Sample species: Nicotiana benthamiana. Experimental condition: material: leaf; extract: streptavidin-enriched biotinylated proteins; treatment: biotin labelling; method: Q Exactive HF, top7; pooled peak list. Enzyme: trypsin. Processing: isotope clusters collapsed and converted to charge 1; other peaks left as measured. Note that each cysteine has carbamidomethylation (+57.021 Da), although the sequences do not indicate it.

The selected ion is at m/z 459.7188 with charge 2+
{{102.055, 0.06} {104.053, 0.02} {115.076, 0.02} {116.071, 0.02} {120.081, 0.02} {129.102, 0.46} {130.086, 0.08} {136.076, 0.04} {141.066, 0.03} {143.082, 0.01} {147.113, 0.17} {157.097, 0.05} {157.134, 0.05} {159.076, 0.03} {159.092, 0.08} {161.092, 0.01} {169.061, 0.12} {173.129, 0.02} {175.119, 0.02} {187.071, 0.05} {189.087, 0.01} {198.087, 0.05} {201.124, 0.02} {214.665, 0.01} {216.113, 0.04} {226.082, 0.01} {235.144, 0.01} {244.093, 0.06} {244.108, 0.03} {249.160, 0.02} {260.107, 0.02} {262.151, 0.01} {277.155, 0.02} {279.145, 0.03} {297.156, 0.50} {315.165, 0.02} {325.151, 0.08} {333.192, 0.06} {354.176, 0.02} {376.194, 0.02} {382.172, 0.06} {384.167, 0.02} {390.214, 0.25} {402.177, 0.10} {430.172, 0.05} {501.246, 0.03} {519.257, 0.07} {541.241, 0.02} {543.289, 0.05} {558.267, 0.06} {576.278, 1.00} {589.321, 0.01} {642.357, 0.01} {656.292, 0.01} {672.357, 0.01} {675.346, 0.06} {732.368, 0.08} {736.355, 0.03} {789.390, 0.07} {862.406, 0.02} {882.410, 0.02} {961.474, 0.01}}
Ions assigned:
m/z 576.278: y5
m/z 129.102: y1-H2O
m/z 390.214: y3
m/z 147.113: y1
m/z 169.061: b2-H2O
m/z 732.368: y7
m/z 159.092: imm(W)
m/z 130.086: y1-NH3
m/z 325.151: b4-H2O
m/z 519.257: y4
m/z 789.390: y8
m/z 333.192: y2
m/z 382.172: b5-H2O
m/z 675.346: y6
m/z 244.093: b3
m/z 102.055: a1
m/z 558.267: y5-H2O
m/z 187.071: b2
m/z 430.172: int. GEGW
m/z 157.097: int. GV
m/z 216.113: int. GW-CO
m/z 501.246: y4-H2O
m/z 244.108: int. GW
m/z 159.076: a2
m/z 226.082: b3-H2O
Interpretation: EGGVGEGWK
Certainty: confident
Runners-up: none
Modifications: none | Formula: C40H59N11O14 | Theoretical neutral mass: 917.4243 Da | Error: -1.4 ppm | Precursor neutral mass: 917.423 Da | Order not shown by the fragments: none